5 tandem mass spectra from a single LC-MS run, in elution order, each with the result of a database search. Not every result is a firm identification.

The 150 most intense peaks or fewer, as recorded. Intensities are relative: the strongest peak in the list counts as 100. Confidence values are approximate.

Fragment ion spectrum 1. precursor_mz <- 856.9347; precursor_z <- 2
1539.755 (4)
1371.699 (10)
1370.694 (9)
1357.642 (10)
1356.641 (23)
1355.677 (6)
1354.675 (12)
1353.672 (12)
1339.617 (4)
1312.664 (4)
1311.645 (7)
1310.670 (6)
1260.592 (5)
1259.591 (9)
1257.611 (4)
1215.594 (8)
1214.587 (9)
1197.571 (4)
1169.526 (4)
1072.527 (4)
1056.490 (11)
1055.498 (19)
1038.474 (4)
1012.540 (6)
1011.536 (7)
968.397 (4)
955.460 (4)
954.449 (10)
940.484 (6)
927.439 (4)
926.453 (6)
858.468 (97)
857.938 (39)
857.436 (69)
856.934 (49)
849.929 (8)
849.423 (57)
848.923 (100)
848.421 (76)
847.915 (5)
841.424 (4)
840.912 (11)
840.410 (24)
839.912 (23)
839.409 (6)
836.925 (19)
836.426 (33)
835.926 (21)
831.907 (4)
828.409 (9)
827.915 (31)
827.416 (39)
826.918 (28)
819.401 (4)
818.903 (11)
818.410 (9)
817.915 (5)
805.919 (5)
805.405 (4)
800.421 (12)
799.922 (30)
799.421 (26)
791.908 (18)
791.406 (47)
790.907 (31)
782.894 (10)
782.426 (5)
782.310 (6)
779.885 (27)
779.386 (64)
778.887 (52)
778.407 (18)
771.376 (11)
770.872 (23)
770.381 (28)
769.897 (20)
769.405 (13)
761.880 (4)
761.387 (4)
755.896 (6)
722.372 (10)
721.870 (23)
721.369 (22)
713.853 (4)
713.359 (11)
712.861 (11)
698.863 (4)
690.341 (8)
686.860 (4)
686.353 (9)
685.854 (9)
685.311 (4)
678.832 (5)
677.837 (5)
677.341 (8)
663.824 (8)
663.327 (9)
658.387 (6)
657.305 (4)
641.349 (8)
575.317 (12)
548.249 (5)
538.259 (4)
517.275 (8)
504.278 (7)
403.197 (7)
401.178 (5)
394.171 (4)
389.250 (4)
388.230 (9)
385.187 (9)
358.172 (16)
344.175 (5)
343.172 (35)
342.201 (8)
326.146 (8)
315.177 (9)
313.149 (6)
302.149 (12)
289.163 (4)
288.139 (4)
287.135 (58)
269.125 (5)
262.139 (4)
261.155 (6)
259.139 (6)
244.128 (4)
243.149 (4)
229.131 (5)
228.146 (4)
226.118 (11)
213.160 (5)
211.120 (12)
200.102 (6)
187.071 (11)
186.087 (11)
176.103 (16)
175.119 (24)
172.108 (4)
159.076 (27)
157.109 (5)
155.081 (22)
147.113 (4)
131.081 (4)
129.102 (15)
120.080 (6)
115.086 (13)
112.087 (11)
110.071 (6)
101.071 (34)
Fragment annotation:
- 175.119: y1
- 289.163: y2
- 388.230: y3
- 1370.694: y12
- 685.854: y12++
- 799.421: y14++
- 187.071: b2
- 343.172: b3
- 685.311: b6
- 926.453: b9
- 1055.498: b10
- 1169.526: b11
- 663.327: b12++
- 712.861: b13++
- 157.109: y1-H2O
- 641.349: y5-NH3
- 769.405: y6-H2O
- 770.381: y6-NH3
- 1011.536: y9-NH3
- 1353.672: y12-NH3
- 677.341: y12-NH3++
- 790.907: y14-NH3++
- 326.146: b3-NH3
- 1038.474: b10-NH3
- 159.076: a2
- 315.177: a3
- 848.421: prec-NH3++
- 856.934: prec++
- 112.087: imm(R-NH3)
- 344.175: b3 iso1
- 663.824: b12++ iso1
- 677.837: y12-NH3++ iso1
- 686.353: y12++ iso1
- 686.860: y12++ iso2
- 713.359: b13++ iso1
- 791.406: y14-NH3++ iso1
- 791.908: y14-NH3++ iso2
- 799.922: y14++ iso1
- 800.421: y14++ iso2
- 848.923: prec-NH3++ iso1
- 849.423: prec-NH3++ iso2
- 849.929: prec-NH3++ iso3
- 857.436: prec++ iso1
- 857.938: prec++ iso2
- 1012.540: y9-NH3 iso1
- 1354.675: y12-NH3 iso1
- 1355.677: y12-NH3 iso2
- 1371.699: y12 iso1
Hits:
  DARPNMAAVENRVNR: very high, 99%
Formula: C68H117N27O23S | Precursor error: +0.7 ppm | Bond coverage: 10 of 14 | Protein match: NUDIX domain-containing protein (JK351_12485, A0A8T5C3S2)

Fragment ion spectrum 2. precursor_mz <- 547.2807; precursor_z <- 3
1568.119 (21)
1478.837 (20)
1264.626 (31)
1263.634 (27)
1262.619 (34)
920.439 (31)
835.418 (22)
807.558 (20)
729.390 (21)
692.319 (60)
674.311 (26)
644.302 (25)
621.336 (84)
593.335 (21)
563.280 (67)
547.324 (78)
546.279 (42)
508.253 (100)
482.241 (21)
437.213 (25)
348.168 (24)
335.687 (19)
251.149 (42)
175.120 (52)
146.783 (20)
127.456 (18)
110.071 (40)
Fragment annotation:
- 175.120: y1
- 563.280: y5
- 692.319: y6
- 920.439: y8
- 251.149: b2
- 437.213: b4
- 508.253: b5
- 621.336: b6
- 835.418: b8
- 674.311: y6-H2O
- 348.168: b3-H2O
- 110.071: imm(H)
Hits:
  HLDAALVDLESEATR: very high, 99%
Formula: C69H114N20O26 | Precursor error: -0.6 ppm | Bond coverage: 9 of 14 | Protein match: DUF3209 family protein (GOC85_11635, A0A8T5C829)

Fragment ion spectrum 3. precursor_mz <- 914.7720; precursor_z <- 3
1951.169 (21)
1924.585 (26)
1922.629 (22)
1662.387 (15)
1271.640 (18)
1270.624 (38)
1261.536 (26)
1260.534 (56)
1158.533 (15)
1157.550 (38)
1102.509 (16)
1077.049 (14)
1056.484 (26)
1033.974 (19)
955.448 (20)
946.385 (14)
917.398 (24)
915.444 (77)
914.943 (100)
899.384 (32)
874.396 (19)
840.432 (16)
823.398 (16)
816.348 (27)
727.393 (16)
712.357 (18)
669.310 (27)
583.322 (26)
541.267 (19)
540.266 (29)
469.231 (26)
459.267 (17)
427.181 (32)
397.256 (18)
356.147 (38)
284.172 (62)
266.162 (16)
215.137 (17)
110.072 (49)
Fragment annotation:
- 284.172: y2
- 397.256: y3
- 583.322: y5
- 712.357: y6
- 840.432: y7
- 955.448: y8
- 1056.484: y9
- 1157.550: y10
- 1270.624: y11
- 427.181: b4
- 540.266: b5
- 669.310: b6
- 816.348: b7
- 917.398: b8
- 1260.534: b11
- 266.162: y2-H2O
- 823.398: y7-NH3
- 469.231: y8-H2O++
- 899.384: b8-H2O
- 215.137: int. TL
- 356.147: int. PEE
- 110.072: imm(H)
- 541.267: b5 iso1
- 1261.536: b11 iso1
Hits:
  APEEIEM[Oxidation]TLDDLVLTTDQEGEIHK: high, 85%
  PAEEIEM[Oxidation]TLDDLVLTTDQEGEIHK: very low, 10%
Two adjacent residues could be the other way round.
Formula: C116H188N28O46S | Precursor error: -0.4 ppm | Bond coverage: 15 of 23

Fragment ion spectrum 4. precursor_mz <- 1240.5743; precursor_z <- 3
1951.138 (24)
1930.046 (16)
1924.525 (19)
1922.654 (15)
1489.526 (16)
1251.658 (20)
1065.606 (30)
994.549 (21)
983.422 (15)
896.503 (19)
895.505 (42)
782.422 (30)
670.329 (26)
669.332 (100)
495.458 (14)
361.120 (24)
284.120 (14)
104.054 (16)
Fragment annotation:
- 669.332: y6
- 782.422: y7
- 895.505: y8
- 994.549: y9
- 1065.606: y10
- 1251.658: y12
- 361.120: b3
- 104.054: imm(M)
- 670.329: y6 iso1
- 896.503: y8 iso1
Hits:
  MNDSEDPNDEVQYHLEVGPADLADAVLLPGNPER: low, 60%

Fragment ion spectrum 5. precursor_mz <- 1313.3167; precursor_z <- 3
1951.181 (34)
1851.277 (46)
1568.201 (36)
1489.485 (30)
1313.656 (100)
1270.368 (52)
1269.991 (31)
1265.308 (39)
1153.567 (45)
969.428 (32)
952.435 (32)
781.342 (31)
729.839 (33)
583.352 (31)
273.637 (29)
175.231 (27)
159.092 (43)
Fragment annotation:
- 583.352: y5
- 781.342: b8
- 969.428: b10
- 729.839: b15++
- 159.092: imm(W)
Hits:
  ALGDTGHESTIATFGAIALNWLEQEGANQMVEHVLSK: low, 60%

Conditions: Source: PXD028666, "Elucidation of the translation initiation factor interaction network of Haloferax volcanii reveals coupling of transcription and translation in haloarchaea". Source organism: Haloferax volcanii. The study maps the protein-protein interaction network of archaeal translation initiation factors and RNA polymerase subunits in Haloferax volcanii. N-terminally His6-tagged baits were overproduced in deletion or wild-type strains, affinity isolated under high salt, and co-isolated proteins identified by LC-MS/MS, with DHFR-overproducing and empty-vector strains as negative controls, in three biological replicates. Conditions of this sample: material: cytoplasmic extract, nickel affinity eluate; extract: His6-tag co-affinity isolation, tryptic digest. enzyme=trypsin. MS2 spectra: HCD, acquired on LTQ Orbitrap Velos.